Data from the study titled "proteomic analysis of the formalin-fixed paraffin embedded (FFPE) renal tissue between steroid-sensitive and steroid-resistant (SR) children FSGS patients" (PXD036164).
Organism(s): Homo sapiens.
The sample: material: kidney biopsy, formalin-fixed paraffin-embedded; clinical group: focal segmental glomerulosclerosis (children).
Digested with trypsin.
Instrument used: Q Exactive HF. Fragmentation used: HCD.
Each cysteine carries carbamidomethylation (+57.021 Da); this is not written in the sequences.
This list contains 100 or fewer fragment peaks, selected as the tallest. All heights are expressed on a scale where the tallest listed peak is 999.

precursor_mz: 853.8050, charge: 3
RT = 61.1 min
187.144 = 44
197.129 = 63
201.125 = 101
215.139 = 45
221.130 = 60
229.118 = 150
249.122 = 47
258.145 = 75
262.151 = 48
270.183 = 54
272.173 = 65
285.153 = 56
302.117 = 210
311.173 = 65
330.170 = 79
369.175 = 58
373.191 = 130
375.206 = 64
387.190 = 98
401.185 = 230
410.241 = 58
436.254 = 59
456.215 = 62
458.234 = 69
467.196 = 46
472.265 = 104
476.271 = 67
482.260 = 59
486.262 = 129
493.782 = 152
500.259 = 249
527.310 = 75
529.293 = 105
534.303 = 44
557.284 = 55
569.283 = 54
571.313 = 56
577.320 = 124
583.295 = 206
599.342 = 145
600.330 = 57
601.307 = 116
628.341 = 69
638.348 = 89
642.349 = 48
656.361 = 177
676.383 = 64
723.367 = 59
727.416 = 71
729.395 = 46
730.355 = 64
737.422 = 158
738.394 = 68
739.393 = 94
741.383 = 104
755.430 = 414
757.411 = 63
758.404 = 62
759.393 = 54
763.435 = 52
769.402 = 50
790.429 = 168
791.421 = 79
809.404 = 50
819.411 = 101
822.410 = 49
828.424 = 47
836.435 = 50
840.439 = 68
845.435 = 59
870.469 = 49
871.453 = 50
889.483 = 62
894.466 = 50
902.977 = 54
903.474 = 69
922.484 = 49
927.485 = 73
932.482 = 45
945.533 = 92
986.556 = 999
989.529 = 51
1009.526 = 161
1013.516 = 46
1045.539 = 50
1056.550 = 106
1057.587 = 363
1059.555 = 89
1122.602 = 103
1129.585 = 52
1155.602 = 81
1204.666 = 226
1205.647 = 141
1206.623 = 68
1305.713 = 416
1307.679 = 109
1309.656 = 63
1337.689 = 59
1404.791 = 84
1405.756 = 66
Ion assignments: y4 = 476.271, y5 = 577.320, y6 = 676.383, y7 = 790.429, y8 = 889.483, y9 = 986.556, y9++ = 493.782, y10 = 1057.587, y10++ = 529.293, y11 = 1204.666, y12 = 1305.713, y13 = 1404.791, y17++ = 902.977, b2 = 229.118, b3 = 330.170, b4 = 387.190, b5 = 486.262, b6 = 599.342, b7 = 755.430, b10 = 1056.550, b11 = 1155.602, y8-H2O++ = 436.254, y17-NH3++ = 894.466, b4-H2O = 369.175, b7-H2O = 737.422, b7-NH3 = 738.394, b13-H2O = 1337.689, a2 = 201.125, internal-PV = 197.129, internal-TF-CO = 221.130, internal-TF = 249.122, internal-TGV = 258.145, internal-LK(fo) = 270.183, internal-P(ox)GM = 302.117, internal-PVN = 311.173, internal-P(ox)GMV = 401.185, internal-PVNV = 410.241, y17++ isotope = 903.474
Candidate sequences: {"VETGVLK(fo)P(ox)GMVVTFAPVNVTTEVK": 0.75, "VETGVLK(fo)PGM(ox)VVTFAPVNVTTEVK": 0.15}
These differ only in where the modification sits.
Neutral mass: 2558.393 Da